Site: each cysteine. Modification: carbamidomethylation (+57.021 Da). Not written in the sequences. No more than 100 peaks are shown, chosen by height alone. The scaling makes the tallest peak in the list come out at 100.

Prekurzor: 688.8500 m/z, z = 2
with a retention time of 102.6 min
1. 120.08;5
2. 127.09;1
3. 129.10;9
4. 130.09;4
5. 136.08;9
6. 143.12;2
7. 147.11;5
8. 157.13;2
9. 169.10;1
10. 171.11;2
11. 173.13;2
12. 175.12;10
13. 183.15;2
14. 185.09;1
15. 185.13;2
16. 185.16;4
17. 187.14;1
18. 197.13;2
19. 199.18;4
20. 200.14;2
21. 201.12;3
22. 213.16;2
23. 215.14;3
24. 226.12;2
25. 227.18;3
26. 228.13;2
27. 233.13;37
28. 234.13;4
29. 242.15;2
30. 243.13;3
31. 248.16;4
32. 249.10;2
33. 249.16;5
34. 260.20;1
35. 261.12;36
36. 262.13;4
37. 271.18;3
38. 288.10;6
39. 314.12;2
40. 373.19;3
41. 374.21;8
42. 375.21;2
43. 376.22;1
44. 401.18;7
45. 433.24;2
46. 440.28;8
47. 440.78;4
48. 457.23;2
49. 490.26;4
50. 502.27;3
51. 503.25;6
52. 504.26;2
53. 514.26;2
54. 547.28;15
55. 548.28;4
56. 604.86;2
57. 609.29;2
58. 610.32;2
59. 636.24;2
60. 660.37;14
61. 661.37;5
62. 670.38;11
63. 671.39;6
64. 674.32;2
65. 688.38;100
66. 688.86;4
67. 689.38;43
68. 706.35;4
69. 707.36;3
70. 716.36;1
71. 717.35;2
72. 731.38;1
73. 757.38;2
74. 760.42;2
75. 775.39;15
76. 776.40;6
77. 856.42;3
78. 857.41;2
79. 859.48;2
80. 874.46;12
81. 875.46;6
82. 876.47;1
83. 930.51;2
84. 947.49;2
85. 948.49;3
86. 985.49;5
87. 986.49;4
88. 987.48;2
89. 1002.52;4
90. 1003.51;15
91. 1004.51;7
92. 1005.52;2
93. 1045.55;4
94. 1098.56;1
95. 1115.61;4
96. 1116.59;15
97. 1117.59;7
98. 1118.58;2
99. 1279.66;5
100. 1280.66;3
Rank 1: PYIQ(deam)VDIGGGQTK (90%)
PTMs: deamidation on Q4 | Calculated mass: 1375.6983 Da | Intensity explained: 48% | Stretches of unproven order: none
Annotated peaks: y1-H2O at 129.10 | y1-NH3 at 130.09 | Imm-Y at 136.08 | int IG-CO at 143.12 | y1 at 147.11 | int IG at 171.11 | int IQ(deam)-CO at 215.14 | int IGG at 228.13 | a2 at 233.13 | a2 iso1 at 234.13 | int IQ(deam) at 243.13 | y2 at 248.16 | b2 at 261.12 | b2 iso1 at 262.13 | b3 at 374.21 | y3 at 376.22 | y4 at 433.24 | y5 at 490.26 | b4 at 503.25 | b4 iso1 at 504.26 | y6 at 547.28 | y6 iso1 at 548.28 | y7 at 660.37 | y7 iso1 at 661.37 | precursor++ at 688.86 | b6 at 717.35 | y8-H2O at 757.38 | y8 at 775.39 | y8 iso1 at 776.40 | y9 at 874.46 | y9 iso1 at 875.46 | y9 iso2 at 876.47 | y10-H2O at 985.49 | y10 at 1003.51 | y10 iso1 at 1004.51 | y11 at 1116.59 | y11 iso1 at 1117.59 | y12 at 1279.66 | y12 iso1 at 1280.66

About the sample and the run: Sampled organism(s): Homo sapiens. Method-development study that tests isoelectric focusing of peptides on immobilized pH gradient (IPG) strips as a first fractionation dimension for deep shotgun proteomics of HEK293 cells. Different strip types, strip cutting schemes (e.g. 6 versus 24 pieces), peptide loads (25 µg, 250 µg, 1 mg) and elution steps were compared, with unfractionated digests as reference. Experimental condition: run type: fraction series; strain: HEK293; material: cells; dose: 250 µg peptide; fraction: 05. enzyme=trypsin. Fragmentation was done with HCD.